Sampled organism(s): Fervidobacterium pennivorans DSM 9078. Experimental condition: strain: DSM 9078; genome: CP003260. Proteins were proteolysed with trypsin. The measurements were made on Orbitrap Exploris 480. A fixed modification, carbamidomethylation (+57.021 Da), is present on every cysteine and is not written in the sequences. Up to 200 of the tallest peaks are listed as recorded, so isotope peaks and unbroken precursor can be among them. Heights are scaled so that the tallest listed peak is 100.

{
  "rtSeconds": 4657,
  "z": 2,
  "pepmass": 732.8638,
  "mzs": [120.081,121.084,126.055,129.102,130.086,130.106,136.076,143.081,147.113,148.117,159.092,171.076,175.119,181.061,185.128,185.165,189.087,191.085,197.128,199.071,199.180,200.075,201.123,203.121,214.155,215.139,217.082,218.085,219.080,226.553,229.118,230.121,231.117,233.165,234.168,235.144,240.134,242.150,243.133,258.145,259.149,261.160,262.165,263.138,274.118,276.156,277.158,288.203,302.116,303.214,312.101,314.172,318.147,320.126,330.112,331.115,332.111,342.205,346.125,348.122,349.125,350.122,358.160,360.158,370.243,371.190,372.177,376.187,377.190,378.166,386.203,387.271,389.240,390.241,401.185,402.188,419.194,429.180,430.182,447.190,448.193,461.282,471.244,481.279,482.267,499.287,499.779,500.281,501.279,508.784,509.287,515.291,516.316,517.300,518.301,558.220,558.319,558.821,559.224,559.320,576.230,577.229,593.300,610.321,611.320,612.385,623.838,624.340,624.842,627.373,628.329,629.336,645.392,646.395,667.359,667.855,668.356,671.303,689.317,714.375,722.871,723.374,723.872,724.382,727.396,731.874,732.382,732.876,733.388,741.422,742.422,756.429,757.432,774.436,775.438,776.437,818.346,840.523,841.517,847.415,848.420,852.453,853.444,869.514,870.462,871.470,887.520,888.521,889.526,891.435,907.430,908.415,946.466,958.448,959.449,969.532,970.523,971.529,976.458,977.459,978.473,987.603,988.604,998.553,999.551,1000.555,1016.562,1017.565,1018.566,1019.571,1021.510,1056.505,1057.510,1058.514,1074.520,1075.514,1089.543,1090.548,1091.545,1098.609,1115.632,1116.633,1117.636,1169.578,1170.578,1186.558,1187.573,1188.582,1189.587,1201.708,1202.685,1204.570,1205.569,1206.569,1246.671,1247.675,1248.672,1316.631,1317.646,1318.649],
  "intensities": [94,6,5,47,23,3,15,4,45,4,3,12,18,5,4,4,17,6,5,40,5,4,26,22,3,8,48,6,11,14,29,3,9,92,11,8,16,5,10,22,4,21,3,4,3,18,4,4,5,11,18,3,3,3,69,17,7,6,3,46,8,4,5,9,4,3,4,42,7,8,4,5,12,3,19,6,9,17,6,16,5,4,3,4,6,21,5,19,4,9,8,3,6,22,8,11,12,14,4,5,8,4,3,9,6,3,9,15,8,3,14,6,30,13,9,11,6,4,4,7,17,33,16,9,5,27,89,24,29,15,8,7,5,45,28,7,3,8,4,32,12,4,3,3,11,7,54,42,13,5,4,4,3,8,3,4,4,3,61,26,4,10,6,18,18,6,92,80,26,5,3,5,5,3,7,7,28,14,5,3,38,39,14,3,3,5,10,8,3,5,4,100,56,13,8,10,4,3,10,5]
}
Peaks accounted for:
120.081	imm. F
121.084	imm. F isotope
175.119	y1
233.165	a2
234.168	a2 isotope
261.160	b2
262.165	b2 isotope
288.203	y2
332.111	internal EDS
342.205	internal IDI
346.125	internal SEE
358.160	internal DIE
370.243	y3-NH3
376.187	b3
377.190	b3 isotope
387.271	y3
471.244	internal IDIE
499.287	y4-NH3
516.316	y4
628.329	y5-NH3
629.336	y5-NH3 isotope
714.375	y6-H2O
847.415	y7
848.420	y7 isotope
958.448	y8-H2O
959.449	y8-H2O isotope
976.458	y8
977.459	y8 isotope
1089.543	y9
1090.548	y9 isotope
1091.545	y9 2nd isotope
1186.558	y10-H2O
1204.570	y10
1205.569	y10 isotope
1206.569	y10 2nd isotope
1317.646	y11
1318.649	y11 isotope
Call: FIDIEDSEEVLR
Probability correct: 0.99
PTMs: none
Chemical formula: C64H101N15O24
Precursor error: -0.9 ppm
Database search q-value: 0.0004
From protein: ClpP class periplasmic serine protease (Ferpe_1168, H9UCM2)
Stretches of unproven order: D6-E8